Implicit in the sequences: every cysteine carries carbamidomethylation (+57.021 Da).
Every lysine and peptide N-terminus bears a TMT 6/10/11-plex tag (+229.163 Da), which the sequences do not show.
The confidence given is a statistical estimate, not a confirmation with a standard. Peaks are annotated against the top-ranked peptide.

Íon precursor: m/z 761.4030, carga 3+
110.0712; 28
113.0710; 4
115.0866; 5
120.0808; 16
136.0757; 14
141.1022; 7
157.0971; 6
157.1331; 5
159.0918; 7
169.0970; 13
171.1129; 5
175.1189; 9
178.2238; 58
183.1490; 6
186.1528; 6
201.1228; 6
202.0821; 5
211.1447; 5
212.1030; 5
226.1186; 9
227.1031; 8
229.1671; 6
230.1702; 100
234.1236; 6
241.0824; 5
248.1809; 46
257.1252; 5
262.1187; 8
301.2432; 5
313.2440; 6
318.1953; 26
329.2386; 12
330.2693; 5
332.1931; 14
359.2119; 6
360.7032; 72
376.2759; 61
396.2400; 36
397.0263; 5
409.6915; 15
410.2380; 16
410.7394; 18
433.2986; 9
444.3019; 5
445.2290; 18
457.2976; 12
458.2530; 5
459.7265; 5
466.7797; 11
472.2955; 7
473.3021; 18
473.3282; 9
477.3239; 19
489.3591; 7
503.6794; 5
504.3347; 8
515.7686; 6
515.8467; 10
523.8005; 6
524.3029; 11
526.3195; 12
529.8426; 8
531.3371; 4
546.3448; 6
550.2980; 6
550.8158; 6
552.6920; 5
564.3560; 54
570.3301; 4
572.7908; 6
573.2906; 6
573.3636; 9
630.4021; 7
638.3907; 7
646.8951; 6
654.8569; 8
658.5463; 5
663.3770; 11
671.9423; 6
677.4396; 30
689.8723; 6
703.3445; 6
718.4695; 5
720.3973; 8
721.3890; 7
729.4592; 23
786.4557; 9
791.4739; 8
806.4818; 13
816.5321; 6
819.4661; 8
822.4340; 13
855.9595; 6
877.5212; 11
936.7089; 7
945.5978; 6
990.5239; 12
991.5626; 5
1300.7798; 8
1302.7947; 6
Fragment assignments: immonium H 110.0712, immonium F 120.0808, intact tag 230.1702, a1 301.2432, b1 329.2386, b4-H3PO4++ 332.1931, b5-H3PO4++ 360.7032, y1 376.2759, b5++ 409.6915, b6-H3PO4++ 410.2380, b2 457.2976, b7-H3PO4++ 466.7797, y2 477.3239, b7++ 515.7686, b8-H3PO4++ 523.8005, b3-H3PO4 526.3195, y3-H2O 546.3448, y3 564.3560, b8++ 572.7908, b8++ 13C 573.2906, b4-H3PO4 663.3770, y4 677.4396, b11-H3PO4++ 689.8723, b10++ 703.3445, b5-H3PO4 720.3973, y5 806.4818, b6-H3PO4 819.4661, y6 877.5212, y7 991.5626
Assignment: VQS[Phospho]HGVLNFNAELSTK
Match confidence: near certain, 99%
Runners-up: none
Share of listed intensity explained: 46%

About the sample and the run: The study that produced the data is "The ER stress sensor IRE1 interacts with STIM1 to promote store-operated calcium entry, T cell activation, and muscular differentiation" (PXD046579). The sample comes from Mus musculus. Sample details: strain: mouse embryonic fibroblasts; material: cells; medium: 25 mM glucose medium; extract: Fe-NTA phosphopeptide enrichment; mixed genotypes: IRE1 knockout and IRE1 knockout with IRE1-HA re-expression. Protein digestion was performed with trypsin. The instrument was Orbitrap Fusion Lumos, and the fragmentation method was HCD.